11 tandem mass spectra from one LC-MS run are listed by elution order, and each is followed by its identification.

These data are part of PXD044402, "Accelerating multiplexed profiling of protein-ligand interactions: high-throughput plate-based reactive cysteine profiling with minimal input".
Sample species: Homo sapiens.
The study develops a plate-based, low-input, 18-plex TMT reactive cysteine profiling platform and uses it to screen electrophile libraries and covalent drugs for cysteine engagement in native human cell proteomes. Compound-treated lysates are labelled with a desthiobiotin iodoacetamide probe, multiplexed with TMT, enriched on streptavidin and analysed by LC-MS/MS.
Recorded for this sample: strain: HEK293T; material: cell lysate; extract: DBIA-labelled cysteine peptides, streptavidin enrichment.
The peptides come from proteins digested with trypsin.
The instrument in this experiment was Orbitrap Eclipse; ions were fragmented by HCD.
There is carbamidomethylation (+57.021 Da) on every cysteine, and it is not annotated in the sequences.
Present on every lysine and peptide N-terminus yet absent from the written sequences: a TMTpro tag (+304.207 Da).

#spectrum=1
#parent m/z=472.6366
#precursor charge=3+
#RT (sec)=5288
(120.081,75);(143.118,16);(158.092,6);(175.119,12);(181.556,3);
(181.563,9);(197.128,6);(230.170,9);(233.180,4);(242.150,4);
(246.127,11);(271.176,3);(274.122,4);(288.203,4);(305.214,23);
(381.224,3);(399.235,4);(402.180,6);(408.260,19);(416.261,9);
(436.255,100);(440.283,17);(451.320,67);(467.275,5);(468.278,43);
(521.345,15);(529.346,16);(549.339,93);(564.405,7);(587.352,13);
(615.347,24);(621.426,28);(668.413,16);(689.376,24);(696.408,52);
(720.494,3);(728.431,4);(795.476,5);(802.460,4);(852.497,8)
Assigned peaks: 451.320 = y1 +K, 564.405 = y2 +I, 621.426 = y3 +G, 720.494 = y4 +V, 436.255 = b1 +M, 549.339 = b2 +I, 696.408 = b3 +F, 795.476 = b4 +V, 852.497 = b5 +G, 408.260 = a1, 521.345 = a2, 668.413 = a3, 120.081 = imm(F), 305.214 = cleaved tag
Ranked matches:
* MIFVGIK (0.99)

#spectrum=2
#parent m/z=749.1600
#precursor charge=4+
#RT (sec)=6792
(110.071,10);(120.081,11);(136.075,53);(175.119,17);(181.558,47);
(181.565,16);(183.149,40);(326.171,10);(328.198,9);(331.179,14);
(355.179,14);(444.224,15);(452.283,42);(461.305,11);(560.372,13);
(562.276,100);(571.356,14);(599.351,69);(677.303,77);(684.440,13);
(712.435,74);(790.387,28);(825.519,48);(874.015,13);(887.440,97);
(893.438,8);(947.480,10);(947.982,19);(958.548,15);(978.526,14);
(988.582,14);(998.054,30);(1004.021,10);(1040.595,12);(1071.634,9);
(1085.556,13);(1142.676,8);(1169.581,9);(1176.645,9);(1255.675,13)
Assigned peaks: 175.119 = y1 +R, 562.276 = y5, 677.303 = y6 +D, 790.387 = y7 +I, 887.440 = y8 +P, 444.224 = y8++, 452.283 = b1 +F, 599.351 = b2 +F, 712.435 = b3 +L, 825.519 = b4 +L, 988.582 = b5 +Y, 328.198 = y3-NH3, 571.356 = a2, 684.440 = a3, 326.171 = internal PID, 110.071 = imm(H), 120.081 = imm(F), 136.075 = imm(Y)
Ranked matches:
* FFLLYLHRPGPQYGLPIDGCIGR (0.90)

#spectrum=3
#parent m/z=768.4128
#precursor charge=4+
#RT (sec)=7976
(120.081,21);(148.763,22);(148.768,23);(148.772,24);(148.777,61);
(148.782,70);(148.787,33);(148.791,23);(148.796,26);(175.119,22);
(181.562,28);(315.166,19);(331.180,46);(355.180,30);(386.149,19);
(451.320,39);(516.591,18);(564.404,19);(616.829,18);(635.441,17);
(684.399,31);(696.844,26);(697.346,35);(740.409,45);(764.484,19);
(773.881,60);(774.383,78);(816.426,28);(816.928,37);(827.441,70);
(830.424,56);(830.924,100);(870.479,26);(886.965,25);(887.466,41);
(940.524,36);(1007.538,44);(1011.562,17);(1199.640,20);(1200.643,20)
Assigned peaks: 175.119 = y1 +R, 740.409 = y6, 827.441 = y7 +S, 940.524 = y8 +L, 1011.562 = y9 +A, 1199.640 = y11 +ST, 684.399 = b3 +ELH, 870.479 = b4 +W, 1007.538 = b5 +H, 616.829 = b7++ +PQ, 696.844 = b8++ +C, 773.881 = b10++ +PG, 830.424 = b11++ +L, 886.965 = b12++ +L, 386.149 = internal PQC, 120.081 = imm(F), 697.346 = b8++ isotope, 774.383 = b10++ isotope, 830.924 = b11++ isotope, 887.466 = b12++ isotope, 1200.643 = y11 isotope
Ranked matches:
* ELHWHPQCPGLLVSTALSGFTIFR (0.99)

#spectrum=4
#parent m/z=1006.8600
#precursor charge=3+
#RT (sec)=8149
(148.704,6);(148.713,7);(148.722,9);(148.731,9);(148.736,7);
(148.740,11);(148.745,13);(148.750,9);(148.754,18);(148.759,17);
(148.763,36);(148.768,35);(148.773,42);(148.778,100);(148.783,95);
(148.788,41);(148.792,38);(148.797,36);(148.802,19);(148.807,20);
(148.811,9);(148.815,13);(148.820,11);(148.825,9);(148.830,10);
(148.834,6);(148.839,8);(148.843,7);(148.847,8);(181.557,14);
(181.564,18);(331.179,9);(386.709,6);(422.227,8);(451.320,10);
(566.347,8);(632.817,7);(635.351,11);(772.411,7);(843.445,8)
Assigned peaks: 451.320 = y1 +K, 566.347 = y2 +D, 635.351 = b3 +GLC, 772.411 = b4 +H, 386.709 = b4++, 843.445 = b5 +A, 422.227 = b5++
Ranked matches:
* GLCHAYWAPNFWALYNALDK (0.90)

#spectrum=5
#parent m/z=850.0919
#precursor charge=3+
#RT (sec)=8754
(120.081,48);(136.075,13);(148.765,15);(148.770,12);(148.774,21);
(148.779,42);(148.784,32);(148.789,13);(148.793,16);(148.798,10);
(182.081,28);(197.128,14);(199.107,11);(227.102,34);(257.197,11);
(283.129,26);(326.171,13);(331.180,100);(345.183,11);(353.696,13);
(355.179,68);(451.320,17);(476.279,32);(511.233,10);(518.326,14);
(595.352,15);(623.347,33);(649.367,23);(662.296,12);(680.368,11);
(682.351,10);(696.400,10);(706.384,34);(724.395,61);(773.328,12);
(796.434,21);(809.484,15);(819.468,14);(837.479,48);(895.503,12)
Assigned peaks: 682.351 = y6, 518.326 = b2 +NV, 649.367 = b3 +M, 796.434 = b4 +F, 895.503 = b5 +V, 120.081 = imm(F), 136.075 = imm(Y)
Ranked matches:
* NVMFVFFQGETFDYIGSSR (0.90)

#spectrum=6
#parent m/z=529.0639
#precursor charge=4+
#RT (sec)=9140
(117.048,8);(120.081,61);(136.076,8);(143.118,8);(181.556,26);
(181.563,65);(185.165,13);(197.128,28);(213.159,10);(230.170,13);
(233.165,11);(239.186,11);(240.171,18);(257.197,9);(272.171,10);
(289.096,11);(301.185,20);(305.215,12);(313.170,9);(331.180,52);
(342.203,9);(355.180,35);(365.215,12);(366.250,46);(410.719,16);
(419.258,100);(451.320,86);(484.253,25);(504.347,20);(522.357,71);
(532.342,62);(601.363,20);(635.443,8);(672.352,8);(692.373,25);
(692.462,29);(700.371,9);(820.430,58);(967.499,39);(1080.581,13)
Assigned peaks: 451.320 = y1 +K, 522.357 = y2 +A, 635.443 = y3 +L, 692.462 = y4 +G, 419.258 = b1 +N, 532.342 = b2 +I, 692.373 = b3 +C, 820.430 = b4 +Q, 967.499 = b5 +F, 1080.581 = b6 +L, 504.347 = a2, 185.165 = internal LV-CO, 213.159 = internal LV, 289.096 = internal CQ, 342.203 = internal LVE, 120.081 = imm(F), 305.215 = cleaved tag
Ranked matches:
* NICQFLVEIGLAK (0.99)

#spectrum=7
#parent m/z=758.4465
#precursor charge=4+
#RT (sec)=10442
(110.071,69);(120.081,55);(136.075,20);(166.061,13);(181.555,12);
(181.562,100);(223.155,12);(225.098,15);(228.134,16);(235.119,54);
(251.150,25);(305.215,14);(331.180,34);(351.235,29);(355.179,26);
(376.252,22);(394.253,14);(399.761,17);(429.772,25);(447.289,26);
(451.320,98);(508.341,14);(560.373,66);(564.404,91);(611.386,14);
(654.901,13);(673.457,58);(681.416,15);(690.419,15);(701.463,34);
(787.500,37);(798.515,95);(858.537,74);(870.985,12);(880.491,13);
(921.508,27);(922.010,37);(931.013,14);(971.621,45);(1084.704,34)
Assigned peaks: 451.320 = y1 +K, 564.404 = y2 +L, 701.463 = y3 +H, 351.235 = y3++, 798.515 = y4 +P, 399.761 = y4++, 376.252 = b1 +A, 447.289 = b2 +A, 560.373 = b3 +L, 673.457 = b4 +L, 787.500 = b5 +N, 858.537 = b6 +A, 971.621 = b7 +I, 1084.704 = b8 +L, 611.386 = b9++ +H, 654.901 = b10++ +S, 690.419 = b11++ +A, 681.416 = b11-H2O++, 870.985 = b14-H2O++, 921.508 = b15-H2O++, 223.155 = internal LH-CO, 225.098 = internal HS, 228.134 = internal LN, 235.119 = internal PH, 251.150 = internal LH, 110.071 = imm(H), 120.081 = imm(F), 136.075 = imm(Y), 305.215 = cleaved tag, 922.010 = b15-H2O++ isotope
Ranked matches:
* AALLNAILHSAYSETFLLPHLK (0.99)

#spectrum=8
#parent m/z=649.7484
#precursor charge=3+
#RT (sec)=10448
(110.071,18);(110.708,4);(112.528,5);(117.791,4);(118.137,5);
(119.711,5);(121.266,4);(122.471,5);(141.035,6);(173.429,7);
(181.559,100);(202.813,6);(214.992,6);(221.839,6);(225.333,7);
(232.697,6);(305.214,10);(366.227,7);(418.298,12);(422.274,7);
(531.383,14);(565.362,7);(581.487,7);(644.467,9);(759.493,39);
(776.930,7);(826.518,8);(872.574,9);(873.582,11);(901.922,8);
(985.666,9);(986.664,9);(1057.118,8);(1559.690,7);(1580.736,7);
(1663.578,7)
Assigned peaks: 565.362 = y2 +NK, 418.298 = b1 +L, 531.383 = b2 +L, 644.467 = b3 +I, 759.493 = b4 +D, 872.574 = b5 +I, 985.666 = b6 +I, 110.071 = imm(H), 305.214 = cleaved tag, 986.664 = b6 isotope
Ranked matches:
* LLIDIIHFLNK (0.99)

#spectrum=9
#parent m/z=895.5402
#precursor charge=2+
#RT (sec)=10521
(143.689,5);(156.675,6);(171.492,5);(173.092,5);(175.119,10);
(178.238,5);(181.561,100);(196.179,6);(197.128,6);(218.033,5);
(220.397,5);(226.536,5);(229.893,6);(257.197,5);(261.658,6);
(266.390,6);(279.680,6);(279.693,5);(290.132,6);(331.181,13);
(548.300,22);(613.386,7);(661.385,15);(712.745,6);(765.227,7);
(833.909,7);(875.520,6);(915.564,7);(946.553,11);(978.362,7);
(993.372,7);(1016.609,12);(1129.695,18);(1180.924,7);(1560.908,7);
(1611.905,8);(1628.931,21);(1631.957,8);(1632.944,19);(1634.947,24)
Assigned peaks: 175.119 = y1 +R, 915.564 = y9, 1016.609 = y10 +T, 1129.695 = y11 +L, 548.300 = b2 +NE, 661.385 = b3 +I, 875.520 = b5 +LT, 946.553 = b6 +A, 613.386 = y12-NH3++
Ranked matches:
* NEILTAILASLTAR (0.90)

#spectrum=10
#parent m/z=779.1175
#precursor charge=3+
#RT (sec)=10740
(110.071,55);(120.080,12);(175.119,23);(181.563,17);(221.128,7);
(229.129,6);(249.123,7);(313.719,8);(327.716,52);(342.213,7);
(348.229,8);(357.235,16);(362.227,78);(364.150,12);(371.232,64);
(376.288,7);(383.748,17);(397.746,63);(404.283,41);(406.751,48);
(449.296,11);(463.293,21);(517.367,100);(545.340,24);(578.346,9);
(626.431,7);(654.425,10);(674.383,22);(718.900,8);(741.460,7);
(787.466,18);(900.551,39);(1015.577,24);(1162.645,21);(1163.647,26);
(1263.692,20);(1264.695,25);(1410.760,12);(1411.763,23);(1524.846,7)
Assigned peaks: 175.119 = y1 +R, 545.340 = y5, 674.383 = y6 +E, 787.466 = y7 +I, 900.551 = y8 +L, 1015.577 = y9 +D, 1162.645 = y10 +F, 1263.692 = y11 +T, 1410.760 = y12 +F, 404.283 = b1 +V, 517.367 = b2 +L, 654.425 = b3 +H, 327.716 = b3++, 741.460 = b4 +S, 371.232 = b4++, 406.751 = b5++ +A, 463.293 = b6++ +L, 229.129 = y2-NH3, 342.213 = y3-NH3, 362.227 = b4-H2O++, 397.746 = b5-H2O++, 578.346 = b8-H2O++, 376.288 = a1, 626.431 = a3, 221.128 = internal FT-CO, 249.123 = internal FT, 364.150 = internal TFD, 110.071 = imm(H), 120.080 = imm(F), 1163.647 = y10 isotope, 1264.695 = y11 isotope
Ranked matches:
* VLHSALFTFDLIESVLAR (0.99)

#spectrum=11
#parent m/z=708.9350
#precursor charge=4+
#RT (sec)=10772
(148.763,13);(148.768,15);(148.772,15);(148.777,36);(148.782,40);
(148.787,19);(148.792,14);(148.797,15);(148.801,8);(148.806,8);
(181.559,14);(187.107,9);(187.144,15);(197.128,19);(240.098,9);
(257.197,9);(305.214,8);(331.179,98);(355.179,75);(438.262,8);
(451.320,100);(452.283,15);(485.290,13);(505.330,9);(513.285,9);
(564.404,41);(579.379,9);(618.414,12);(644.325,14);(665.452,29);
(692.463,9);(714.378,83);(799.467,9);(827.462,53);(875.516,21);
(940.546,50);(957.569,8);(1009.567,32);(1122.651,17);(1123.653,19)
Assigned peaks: 451.320 = y1 +K, 579.379 = y2 +Q, 692.463 = y3 +L, 505.330 = b2 +VT, 618.414 = b3 +L, 875.516 = b5 +QE, 305.214 = cleaved tag
Ranked matches:
* VTLQEVLTLLPNSMALLLQK (0.90)